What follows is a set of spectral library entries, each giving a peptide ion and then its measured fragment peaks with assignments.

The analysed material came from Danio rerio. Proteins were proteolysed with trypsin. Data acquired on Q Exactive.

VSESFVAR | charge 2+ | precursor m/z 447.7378
69.071 <3%>
70.066 <16%>
72.082 <100%> <imm. V>
74.061 <5%>
84.045 <11%> <imm. E-18>
84.081 <7%>
86.097 <76%>
101.071 <6%>
102.055 <11%> <imm. E>
104.053 <3%>
110.071 <24%>
120.081 <24%> <imm. F>
129.102 <10%>
130.065 <16%>
130.086 <2%>
132.081 <3%>
132.102 <3%>
136.076 <61%>
141.102 <3%>
143.118 <3%>
147.112 <4%>
159.092 <15%>
159.112 <16%> <a2>
165.054 <31%>
169.098 <3%> <b2-18>
175.119 <13%> <y1>
182.081 <44%>
187.108 <8%> <b2>
187.144 <4%>
189.087 <4%>
197.128 <37%>
199.071 <3%>
200.139 <2%>
201.123 <7%>
207.113 <2%>
215.139 <5%>
217.081 <4%>
221.103 <4%>
221.128 <6%>
225.098 <21%>
233.149 <5%>
234.098 <5%>
246.098 <4%>
246.122 <3%>
246.156 <5%> <y2>
248.107 <4%>
290.155 <14%>
298.141 <2%> <b3-18>
306.191 <6%>
334.186 <7%>
345.224 <5%> <y3>
351.134 <5%>
363.156 <8%>
393.166 <4%>
393.223 <3%>
411.177 <9%>
421.165 <2%>
421.219 <9%>
492.292 <4%> <y4>
572.291 <3%>
579.323 <17%> <y5>
607.295 <3%>
708.366 <9%> <y6>
795.399 <11%> <y7>
Reliability: confident

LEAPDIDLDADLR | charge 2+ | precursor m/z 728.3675
101.071 <20%>
102.055 <22%> <imm. E>
110.072 <24%>
120.081 <100%>
129.066 <12%>
129.102 <49%>
130.065 <13%>
130.086 <22%>
132.101 <17%>
136.075 <79%>
141.102 <15%>
143.117 <26%>
147.112 <40%>
155.081 <18%>
157.133 <11%>
159.091 <32%>
169.133 <13%>
173.092 <10%>
173.128 <27%>
175.119 <25%> <y1>
183.112 <19%>
183.149 <13%>
185.091 <18%>
185.164 <11%>
187.107 <12%>
187.143 <11%>
191.117 <19%>
197.128 <25%>
199.180 <15%>
200.139 <18%>
201.123 <29%>
213.086 <44%>
214.155 <19%>
215.138 <51%> <a2>
219.113 <17%>
227.102 <10%>
227.175 <12%>
228.134 <25%>
229.116 <12%>
229.154 <15%>
230.076 <14%>
242.150 <12%>
243.133 <75%> <b2>
249.159 <11%>
268.164 <20%>
284.124 <12%> <int(APD)>
288.202 <63%> <y2>
310.176 <25%>
314.171 <10%> <b3>
369.218 <12%>
414.211 <12%>
441.197 <13%> <int(PDID)>
473.235 <26%>
474.266 <14%> <y4>
485.275 <9%>
500.309 <26%>
589.293 <11%> <y5>
623.380 <9%>
702.377 <21%> <y6>
817.402 <27%> <y7>
930.486 <16%> <y8>
1045.515 <18%> <y9>
1142.566 <28%> <y10>
1213.590 <11%>
Reliability: confident

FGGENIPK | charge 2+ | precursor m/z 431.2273
60.045 <3%>
70.066 <18%> <imm. P>
72.081 <19%>
74.061 <7%>
84.045 <4%> <imm. E-18>
84.081 <12%> <imm. K-17>
86.097 <56%> <imm. L/I>
87.056 <5%> <imm. N>
88.040 <2%>
101.071 <6%>
102.055 <5%> <imm. E>
110.071 <5%>
116.071 <2%>
118.087 <2%>
120.081 <100%> <imm. F>
127.050 <4%>
129.102 <15%> <y1-18>
130.086 <7%> <y1-17>
131.081 <5%>
132.102 <4%>
136.076 <7%>
141.065 <2%>
143.118 <8%>
145.061 <2%>
145.097 <2%>
147.113 <10%> <y1>
157.133 <2%>
158.092 <2%>
159.076 <3%> <int(GE-28)>
159.092 <3%>
167.093 <3%>
171.113 <3%>
173.128 <6%>
175.119 <5%>
177.102 <7%> <a2>
185.165 <6%>
186.087 <2%>
187.071 <3%> <int(GE)>
187.107 <2%>
187.144 <2%>
189.123 <2%>
197.128 <4%>
201.123 <4%>
202.082 <2%>
205.097 <6%> <b2>
215.138 <4%>
219.133 <3%>
226.154 <4%> <y2-18>
230.076 <2%>
243.133 <5%>
244.093 <3%> <int(EN)>
244.165 <26%> <y2>
258.145 <2%>
301.115 <4%> <int(GEN)>
357.249 <2%> <y3>
358.136 <5%> <int(GGEN)>
358.209 <2%>
426.198 <2%>
443.225 <4%>
454.194 <2%>
471.220 <3%>
518.283 <2%>
657.356 <2%> <y6>
714.376 <5%> <y7>
Reliability: confident

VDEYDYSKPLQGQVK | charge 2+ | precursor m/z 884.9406
126.055 <20%>
129.102 <47%> <y1-18>
130.086 <16%> <y1-17>
136.075 <51%> <imm. Y>
138.055 <42%>
143.118 <5%>
147.113 <27%> <y1>
168.065 <21%>
169.097 <16%>
182.081 <14%>
186.074 <5%>
186.088 <6%> <int(QG)>
187.108 <20%> <a2>
198.087 <5%>
204.086 <38%>
212.103 <4%>
215.102 <64%> <b2>
215.138 <5%>
216.099 <6%>
216.134 <13%> <int(SK)>
217.081 <4%> <int(DE-28)>
244.092 <17%>
245.076 <30%> <int(DE)>
246.182 <15%> <y2>
251.101 <7%> <int(YS)>
265.117 <7%> <int(EY-28)>
275.102 <6%> <int(EY-18)>
279.097 <13%> <int(YD)>
283.103 <4%>
293.113 <4%> <int(EY)>
313.113 <6%>
339.202 <12%> <int(PLQ)>
340.161 <4%>
343.162 <15%>
344.144 <31%> <b3>
357.213 <4%> <y3-17>
390.129 <16%> <int(DEY-18)>
408.139 <15%> <int(DEY)>
412.183 <20%>
426.196 <5%>
430.193 <7%>
431.257 <26%> <y4>
442.163 <4%> <int(YDY)>
505.159 <4%>
515.281 <5%>
523.168 <18%> <int(DEYD)>
524.281 <5%> <int(PLQGQ)>
525.269 <14%>
540.199 <6%>
542.294 <4%> <y5-17>
543.280 <5%>
559.321 <7%> <y5>
604.223 <4%> <b5-18>
622.235 <11%> <b5>
688.264 <5%>
706.283 <6%>
751.445 <11%>
752.433 <5%> <y7-17>
769.455 <100%> <y7>
897.555 <27%> <y8>
984.585 <34%> <y9>
1147.641 <26%> <y10>
1262.669 <18%> <y11>
1652.801 <12%> <y14-17>
Reliability: confident